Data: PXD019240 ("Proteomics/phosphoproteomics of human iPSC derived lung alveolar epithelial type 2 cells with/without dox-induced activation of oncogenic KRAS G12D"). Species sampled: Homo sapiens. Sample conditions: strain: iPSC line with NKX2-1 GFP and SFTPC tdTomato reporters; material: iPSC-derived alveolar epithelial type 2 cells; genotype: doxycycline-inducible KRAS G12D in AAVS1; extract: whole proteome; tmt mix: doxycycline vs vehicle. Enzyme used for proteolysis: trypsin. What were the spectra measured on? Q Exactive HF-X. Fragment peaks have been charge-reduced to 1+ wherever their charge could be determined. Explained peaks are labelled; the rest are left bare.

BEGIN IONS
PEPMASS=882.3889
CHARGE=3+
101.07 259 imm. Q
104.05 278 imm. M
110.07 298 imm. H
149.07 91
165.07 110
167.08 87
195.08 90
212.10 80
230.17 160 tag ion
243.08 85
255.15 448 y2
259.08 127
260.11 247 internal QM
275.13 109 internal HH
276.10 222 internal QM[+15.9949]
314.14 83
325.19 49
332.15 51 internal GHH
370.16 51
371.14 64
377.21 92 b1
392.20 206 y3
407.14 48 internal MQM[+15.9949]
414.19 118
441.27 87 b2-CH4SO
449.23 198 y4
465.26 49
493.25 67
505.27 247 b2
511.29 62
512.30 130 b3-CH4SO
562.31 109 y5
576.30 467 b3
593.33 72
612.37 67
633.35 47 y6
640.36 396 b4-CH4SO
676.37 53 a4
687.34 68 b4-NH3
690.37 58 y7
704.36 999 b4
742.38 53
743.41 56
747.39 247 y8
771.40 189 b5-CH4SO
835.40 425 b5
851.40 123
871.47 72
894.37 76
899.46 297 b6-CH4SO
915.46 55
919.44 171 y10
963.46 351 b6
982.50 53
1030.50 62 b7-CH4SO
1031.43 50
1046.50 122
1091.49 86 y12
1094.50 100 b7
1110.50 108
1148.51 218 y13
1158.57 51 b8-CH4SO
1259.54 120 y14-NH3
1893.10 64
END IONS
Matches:
- [+229.1629]-M[+15.9949]QAQMQMQM[+15.9949]QGGDGDGGALGHHV, 0.55
- [+229.1629]-M[+15.9949]QAQMQM[+15.9949]QMQGGDGDGGALGHHV, 0.45
These differ only in where the modification sits.